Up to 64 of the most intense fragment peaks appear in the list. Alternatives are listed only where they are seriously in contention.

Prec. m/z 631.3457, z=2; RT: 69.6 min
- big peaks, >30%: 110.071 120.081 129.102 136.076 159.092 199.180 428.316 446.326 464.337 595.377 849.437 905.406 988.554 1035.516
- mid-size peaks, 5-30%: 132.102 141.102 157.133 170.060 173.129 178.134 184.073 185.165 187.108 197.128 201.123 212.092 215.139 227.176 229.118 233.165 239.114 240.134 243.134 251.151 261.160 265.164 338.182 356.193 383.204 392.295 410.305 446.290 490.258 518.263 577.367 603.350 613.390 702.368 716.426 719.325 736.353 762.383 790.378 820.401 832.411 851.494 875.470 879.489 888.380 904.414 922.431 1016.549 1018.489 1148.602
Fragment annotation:
132.102	y1 +L
383.204	y3 +HN
702.368	y5 +RY
849.437	y6 +F
1035.516	y7 +W
518.263	y7(2+)
1148.602	y8 +L
227.176	b2 +LL
716.426	b5 +WFR
879.489	b6 +Y
1016.549	b7 +H
229.118	y2-NH3
832.411	y6-NH3
1018.489	y7-NH3
199.180	a2
851.494	a6
988.554	a7
490.258	int(WFR)
110.071	imm H
120.081	imm F
136.076	imm Y
159.092	imm W
Matches:
  LLWFRYHNL	0.99
Chemical formula: C63H88N16O12
Precursor mass error: +0.1 ppm
Bonds covered: 8 of 8
Measured neutral mass: 1260.677 Da

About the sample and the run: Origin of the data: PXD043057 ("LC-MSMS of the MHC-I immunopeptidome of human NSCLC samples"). Species sampled: Homo sapiens. Conditions of this sample: material: lung tumor tissue; clinical group: non-small cell lung carcinoma; extract: MHC class I immunoprecipitation (W6/32), eluted peptides. These are peptides measured without any protease digest. Data acquired on orbitrap.